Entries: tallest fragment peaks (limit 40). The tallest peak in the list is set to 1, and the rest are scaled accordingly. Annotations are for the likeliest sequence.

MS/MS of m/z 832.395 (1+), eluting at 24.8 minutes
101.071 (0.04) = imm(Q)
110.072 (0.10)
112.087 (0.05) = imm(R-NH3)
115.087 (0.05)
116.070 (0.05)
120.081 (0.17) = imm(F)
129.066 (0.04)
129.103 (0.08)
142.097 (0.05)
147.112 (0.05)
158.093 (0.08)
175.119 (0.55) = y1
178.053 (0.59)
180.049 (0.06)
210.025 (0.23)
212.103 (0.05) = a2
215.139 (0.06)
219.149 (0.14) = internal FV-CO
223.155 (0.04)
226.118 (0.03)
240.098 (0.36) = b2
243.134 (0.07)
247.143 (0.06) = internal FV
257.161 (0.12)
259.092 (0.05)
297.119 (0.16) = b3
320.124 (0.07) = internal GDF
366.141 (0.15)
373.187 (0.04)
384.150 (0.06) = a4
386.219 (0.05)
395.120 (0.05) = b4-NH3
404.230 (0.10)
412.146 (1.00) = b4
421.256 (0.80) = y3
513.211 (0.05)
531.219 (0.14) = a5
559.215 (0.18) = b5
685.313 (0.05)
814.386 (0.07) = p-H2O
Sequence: (pyro)-QQGDFVR (99%)
Calculated monoisotopic mass: 831.3875 Da
Share of listed intensity explained: 64%
Backbone bonds with an ion: 5 of 6
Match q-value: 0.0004
Precursor neutral mass: 831.388 Da
Order taken from the database: Q1-Q2

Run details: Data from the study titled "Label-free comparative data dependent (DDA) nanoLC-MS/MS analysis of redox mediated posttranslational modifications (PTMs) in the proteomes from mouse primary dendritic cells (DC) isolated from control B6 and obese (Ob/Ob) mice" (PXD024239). The specimen is from Mus musculus. The study asks whether obesity and type 2 diabetes-like metabolic conditions increase glycation, glycoxidation and carbonylation of proteins in antigen presenting cells. Dendritic cells were isolated from leptin-deficient Ob/Ob mice and age-matched C57BL/6 controls in biological triplicates, and label-free bottom-up proteomics mapped redox-mediated post-translational modifications. Splenic dendritic cells (Flt3-L expanded) lysed; reduced (TCEP), alkylated (iodoacetamide), digested with Lys-C, trypsin and Glu-C; C18 desalted. Easy nLC 1000, 120 min gradient, Q Exactive HF positive DDA top15 HCD; technical duplicates. The digestion used trypsin. The instrument in this experiment was Q Exactive HF.